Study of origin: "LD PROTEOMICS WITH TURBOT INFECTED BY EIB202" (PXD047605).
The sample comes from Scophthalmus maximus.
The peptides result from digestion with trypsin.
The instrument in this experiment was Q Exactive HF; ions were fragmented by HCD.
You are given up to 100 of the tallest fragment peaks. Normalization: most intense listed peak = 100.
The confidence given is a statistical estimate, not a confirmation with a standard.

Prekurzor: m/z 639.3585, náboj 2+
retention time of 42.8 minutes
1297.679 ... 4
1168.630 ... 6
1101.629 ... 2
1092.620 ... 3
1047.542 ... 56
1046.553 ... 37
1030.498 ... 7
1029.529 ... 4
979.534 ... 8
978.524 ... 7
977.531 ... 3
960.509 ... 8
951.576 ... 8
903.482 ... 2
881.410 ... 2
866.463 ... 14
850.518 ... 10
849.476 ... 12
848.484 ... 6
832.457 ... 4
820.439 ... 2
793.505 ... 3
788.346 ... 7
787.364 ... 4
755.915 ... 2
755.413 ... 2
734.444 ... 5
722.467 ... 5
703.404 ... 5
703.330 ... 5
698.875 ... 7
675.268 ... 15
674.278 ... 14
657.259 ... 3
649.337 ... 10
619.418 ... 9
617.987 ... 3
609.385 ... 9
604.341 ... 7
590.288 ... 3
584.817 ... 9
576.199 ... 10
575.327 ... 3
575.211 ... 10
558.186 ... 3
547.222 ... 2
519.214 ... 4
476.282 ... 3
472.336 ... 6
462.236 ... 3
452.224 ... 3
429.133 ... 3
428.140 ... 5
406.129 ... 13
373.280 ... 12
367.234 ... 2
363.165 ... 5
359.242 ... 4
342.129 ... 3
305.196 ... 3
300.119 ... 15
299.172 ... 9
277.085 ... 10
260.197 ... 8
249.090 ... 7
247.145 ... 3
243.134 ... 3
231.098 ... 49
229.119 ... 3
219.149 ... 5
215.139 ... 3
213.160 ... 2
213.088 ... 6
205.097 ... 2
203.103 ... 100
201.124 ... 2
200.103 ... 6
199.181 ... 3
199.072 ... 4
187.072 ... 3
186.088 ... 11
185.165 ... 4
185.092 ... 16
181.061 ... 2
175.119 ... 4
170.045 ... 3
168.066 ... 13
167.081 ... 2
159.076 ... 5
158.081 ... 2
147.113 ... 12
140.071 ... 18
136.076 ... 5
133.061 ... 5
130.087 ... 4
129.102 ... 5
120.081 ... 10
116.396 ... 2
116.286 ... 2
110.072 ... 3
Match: ANLIYQVDTLK [90%]
PTMs: none
Calculated monoisotopic mass: 1276.7027 Da
Precursor mass error: -0.2 ppm
Matched intensity: 11%
Backbone bonds with an ion: 6 of 10
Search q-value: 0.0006
Precursor neutral mass: 1276.702 Da
Assigned peaks: 147.113 y_1, 260.197 y_2, 703.404 y_6, 866.463 y_7, 979.534 y_8, 1092.620 y_9, 186.088 b_2, 299.172 b_3, 575.327 b_5, 129.102 y_1-H2O, 130.087 y_1-NH3, 136.076 Imm-Y
Probable co-eluting peptide: M(ox)EEIVEGC(cam)TGALHILAR, charge 3, m/z 638.99; its peaks: 175.119 y_1, 277.085 b_2, 359.242 y_3, 406.129 b_3, 519.214 b_4, 609.385 y_5, 722.467 y_6, 793.505 y_7, 951.576 y_9, 1168.630 y_11